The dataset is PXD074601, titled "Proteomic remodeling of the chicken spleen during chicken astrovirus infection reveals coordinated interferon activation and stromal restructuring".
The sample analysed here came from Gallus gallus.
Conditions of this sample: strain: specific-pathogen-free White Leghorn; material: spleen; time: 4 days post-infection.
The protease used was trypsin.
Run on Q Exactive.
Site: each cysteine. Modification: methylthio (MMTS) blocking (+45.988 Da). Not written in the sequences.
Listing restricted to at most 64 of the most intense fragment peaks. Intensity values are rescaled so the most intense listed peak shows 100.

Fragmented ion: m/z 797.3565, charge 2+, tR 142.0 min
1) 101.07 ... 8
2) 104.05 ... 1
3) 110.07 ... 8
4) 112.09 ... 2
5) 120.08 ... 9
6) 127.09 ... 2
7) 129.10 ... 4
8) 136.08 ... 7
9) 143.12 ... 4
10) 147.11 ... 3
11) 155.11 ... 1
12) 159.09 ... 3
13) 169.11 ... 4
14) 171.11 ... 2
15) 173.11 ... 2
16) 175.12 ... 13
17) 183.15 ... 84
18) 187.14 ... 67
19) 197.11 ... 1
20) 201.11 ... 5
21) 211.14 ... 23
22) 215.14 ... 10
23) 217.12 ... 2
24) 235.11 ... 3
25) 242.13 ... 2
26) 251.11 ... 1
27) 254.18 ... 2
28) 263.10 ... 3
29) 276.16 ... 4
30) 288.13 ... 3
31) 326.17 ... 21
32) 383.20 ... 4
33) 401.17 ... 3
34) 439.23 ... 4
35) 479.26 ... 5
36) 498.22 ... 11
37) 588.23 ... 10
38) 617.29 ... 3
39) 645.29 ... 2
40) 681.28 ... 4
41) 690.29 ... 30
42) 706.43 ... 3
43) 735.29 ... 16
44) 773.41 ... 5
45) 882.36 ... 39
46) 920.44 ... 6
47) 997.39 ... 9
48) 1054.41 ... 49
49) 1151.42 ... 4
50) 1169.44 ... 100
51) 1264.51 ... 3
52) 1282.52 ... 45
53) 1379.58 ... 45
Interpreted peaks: 175.12 is y1, 439.23 is y3, 588.23 is y4, 735.29 is y5, 882.36 is y6, 997.39 is y7, 1054.41 is y8, 1169.44 is y9, 1282.52 is y10, 1379.58 is y11, 690.29 is y11++, 215.14 is b2, 1151.42 is y9-H2O, 1264.51 is y10-H2O, 681.28 is y11-H2O++, 187.14 is a2, 183.15 is internal IP-CO, 211.14 is internal IP, 235.11 is internal DF-CO, 263.10 is internal DF, 326.17 is internal PLD, 401.17 is internal LDGD, 645.29 is internal PLDGDF, 112.09 is immonium R-NH3, 120.08 is immonium F, 136.08 is immonium Y
Putative peptide: TIPLDGDFFCYTR
Est. probability: 0.99
Modifications: only the fixed ones
Monoisotopic mass: 1592.7003 Da
Precursor mass error: -1.2 ppm
Intensity explained: 86%
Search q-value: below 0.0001
Protein: aldehyde dehydrogenase (NAD(+)) (ALDH2, A0A8V1ABW8)
Order not shown by the fragments: T1-I2, Y11-T12